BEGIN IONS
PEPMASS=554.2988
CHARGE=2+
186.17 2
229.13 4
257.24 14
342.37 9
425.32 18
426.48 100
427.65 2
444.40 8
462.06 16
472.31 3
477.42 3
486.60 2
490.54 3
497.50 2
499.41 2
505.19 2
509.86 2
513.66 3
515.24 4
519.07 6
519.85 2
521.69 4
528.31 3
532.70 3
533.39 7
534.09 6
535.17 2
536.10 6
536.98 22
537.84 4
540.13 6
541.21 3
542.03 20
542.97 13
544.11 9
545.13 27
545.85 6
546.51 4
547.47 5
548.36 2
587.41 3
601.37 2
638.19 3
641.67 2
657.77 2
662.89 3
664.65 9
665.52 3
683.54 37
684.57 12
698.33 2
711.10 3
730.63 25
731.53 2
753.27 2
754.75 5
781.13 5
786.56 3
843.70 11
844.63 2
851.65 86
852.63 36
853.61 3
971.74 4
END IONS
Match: GGAAPAPAAPATR (0.99)
Mods: none; Theoretical neutral mass: 1106.5833 Da; Matched intensity: 56%; Protein's organism: Selaginella moellendorffii; Precursor neutral mass: 1106.583 Da
Peak labels: 444.40 is y4; 683.54 is y7 +PAA; 342.37 is y7²⁺; 851.65 is y9 +PA; 426.48 is y9²⁺; 462.06 is y10²⁺ +A; 257.24 is b4; 425.32 is b6 +PA; 664.65 is b9 +PAA; 684.57 is y7 13C; 852.63 is y9 13C

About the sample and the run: The sample under study is from Selaginella moellendorffii. Sample conditions: run type: fraction series; material: green tissue; extract: native protein extract, size exclusion chromatography; fraction: SEC fraction 12. Digestion: trypsin. Which instrument? Orbitrap Fusion Lumos. The fragment scans are low resolution (about ±0.5 m/z).